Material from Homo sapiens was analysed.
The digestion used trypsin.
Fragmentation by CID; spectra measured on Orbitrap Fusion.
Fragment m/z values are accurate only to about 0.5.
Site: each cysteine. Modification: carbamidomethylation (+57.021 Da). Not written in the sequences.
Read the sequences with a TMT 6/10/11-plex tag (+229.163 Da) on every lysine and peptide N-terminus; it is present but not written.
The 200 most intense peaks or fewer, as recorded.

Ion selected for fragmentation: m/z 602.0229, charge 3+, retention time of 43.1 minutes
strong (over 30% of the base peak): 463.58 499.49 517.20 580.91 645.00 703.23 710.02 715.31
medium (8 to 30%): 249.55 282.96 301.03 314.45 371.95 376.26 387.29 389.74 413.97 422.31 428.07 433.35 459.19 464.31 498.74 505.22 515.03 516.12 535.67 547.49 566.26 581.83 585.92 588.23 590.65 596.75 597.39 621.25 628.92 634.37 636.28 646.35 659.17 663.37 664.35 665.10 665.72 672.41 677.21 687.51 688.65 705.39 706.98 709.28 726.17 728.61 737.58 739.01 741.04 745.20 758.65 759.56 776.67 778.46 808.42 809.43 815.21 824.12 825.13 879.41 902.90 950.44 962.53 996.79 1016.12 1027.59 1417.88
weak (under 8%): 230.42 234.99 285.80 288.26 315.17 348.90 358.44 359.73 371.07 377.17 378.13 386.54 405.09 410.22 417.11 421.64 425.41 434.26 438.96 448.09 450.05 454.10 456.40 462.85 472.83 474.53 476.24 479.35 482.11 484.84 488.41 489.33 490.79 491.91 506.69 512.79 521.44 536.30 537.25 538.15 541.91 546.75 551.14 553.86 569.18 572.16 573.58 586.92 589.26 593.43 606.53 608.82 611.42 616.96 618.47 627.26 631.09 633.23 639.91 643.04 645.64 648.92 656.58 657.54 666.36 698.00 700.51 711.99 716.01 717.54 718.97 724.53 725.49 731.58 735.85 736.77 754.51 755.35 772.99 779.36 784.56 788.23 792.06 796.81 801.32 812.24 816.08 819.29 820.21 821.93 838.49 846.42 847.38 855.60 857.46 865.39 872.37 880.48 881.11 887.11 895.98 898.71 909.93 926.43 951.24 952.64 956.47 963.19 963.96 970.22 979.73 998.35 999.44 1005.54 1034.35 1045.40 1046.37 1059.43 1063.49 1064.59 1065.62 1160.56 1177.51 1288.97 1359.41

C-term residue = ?
Arginine, i.e. R.

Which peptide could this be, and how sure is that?
RLELLAAYEEVIR
Estimated probability: 0.99

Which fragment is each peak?
- 288.26: y2
- 387.29: y3
- 428.07: b5(2+)
- 463.58: b6(2+)
- 498.74: b7(2+)
- 645.00: b9(2+)
- 709.28: b10(2+)
- 710.02: y12(2+)
- 808.42: y6
- 879.41: y7
- 880.48: y7 13C
- 950.44: y8
- 951.24: y8 13C
- 996.79: b7
- 1063.49: y9
- 1417.88: b10

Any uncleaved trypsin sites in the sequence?
1 (after R1).

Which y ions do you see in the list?
y2, y3, y6, y7, y8, y9 and y12.

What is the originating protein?
Drebrin (DBN1, Q16643), residues 10 to 22.

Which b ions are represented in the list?
b5, b6, b7, b9 and b10.